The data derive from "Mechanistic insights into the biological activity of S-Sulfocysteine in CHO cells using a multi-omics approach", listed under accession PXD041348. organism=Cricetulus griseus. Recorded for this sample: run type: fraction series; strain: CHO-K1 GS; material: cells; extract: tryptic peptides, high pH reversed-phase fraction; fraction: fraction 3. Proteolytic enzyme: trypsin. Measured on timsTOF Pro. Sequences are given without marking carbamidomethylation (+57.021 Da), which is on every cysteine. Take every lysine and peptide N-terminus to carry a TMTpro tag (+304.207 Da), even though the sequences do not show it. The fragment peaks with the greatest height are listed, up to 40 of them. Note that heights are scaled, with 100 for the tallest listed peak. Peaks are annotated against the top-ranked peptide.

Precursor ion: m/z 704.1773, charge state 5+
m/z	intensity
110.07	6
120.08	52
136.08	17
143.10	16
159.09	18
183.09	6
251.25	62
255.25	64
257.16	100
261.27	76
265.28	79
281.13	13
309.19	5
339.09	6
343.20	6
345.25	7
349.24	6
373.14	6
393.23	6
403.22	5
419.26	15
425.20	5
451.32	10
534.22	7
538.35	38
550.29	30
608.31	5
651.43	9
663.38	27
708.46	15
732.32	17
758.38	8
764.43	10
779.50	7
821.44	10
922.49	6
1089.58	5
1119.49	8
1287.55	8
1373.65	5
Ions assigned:
mz,ion
120.08,imm. F
538.35,y2
550.29,b2
663.38,b3
764.43,b4
451.32,y1
651.43,y3
What it could be:
* MNITKGGLVLFSANSNSSCM(+15.99)ELSK (very likely, 90%)
Mods: oxidation on M20
Elemental formula: C132[13C]21H257N33[15N]6O47S3
Monoisotopic mass: 3515.8608 Da
Precursor error: -3.0 ppm
Cleavages seen: 6 of 23
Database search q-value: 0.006